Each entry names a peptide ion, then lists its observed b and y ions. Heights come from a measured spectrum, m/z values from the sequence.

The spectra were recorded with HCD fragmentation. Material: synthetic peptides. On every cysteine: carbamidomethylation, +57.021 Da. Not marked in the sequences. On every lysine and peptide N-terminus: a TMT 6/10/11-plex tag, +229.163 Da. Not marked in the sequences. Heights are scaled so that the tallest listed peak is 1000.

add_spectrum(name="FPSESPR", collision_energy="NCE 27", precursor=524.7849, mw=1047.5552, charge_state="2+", msms=[(175.119,210,"y1"),(272.172,130,"y2"),(359.204,940,"y3"),(377.239,1000,"b1"),(561.323,50,"b3"),(575.278,30,"y5"),(672.331,950,"y6"),(690.366,680,"b4"),(777.398,350,"b5")])

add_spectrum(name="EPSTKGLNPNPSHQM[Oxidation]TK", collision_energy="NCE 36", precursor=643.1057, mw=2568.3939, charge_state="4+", msms=[(359.213,280,"b1"),(376.276,280,"y1"),(445.242,320,"y5++"),(477.323,200,"y2"),(501.305,120,"b5++"),(529.816,160,"b6++"),(537.284,240,"y7++"),(543.298,40,"b3"),(586.358,280,"b7++"),(606.669,120,"b13+++"),(624.359,160,"y3"),(644.345,600,"b4"),(649.355,200,"b14+++"),(691.906,40,"b9++"),(705.386,40,"y15+++"),(737.737,120,"y16+++"),(748.927,1000,"b10++"),(752.417,200,"y4"),(797.454,80,"b11++"),(840.970,400,"b12++"),(889.476,80,"y5"),(909.499,80,"b13++"),(1285.752,40,"b8")])

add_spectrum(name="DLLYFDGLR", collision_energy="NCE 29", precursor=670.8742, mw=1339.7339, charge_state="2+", msms=[(175.119,160,"y1"),(345.224,1000,"y3"),(458.281,110,"b2"),(460.251,20,"y4"),(571.365,160,"b3"),(607.320,20,"y5"),(734.429,150,"b4"),(770.383,70,"y6"),(881.497,50,"b5"),(883.467,70,"y7"),(996.524,890,"b6"),(1053.545,110,"b7"),(1166.630,80,"b8")])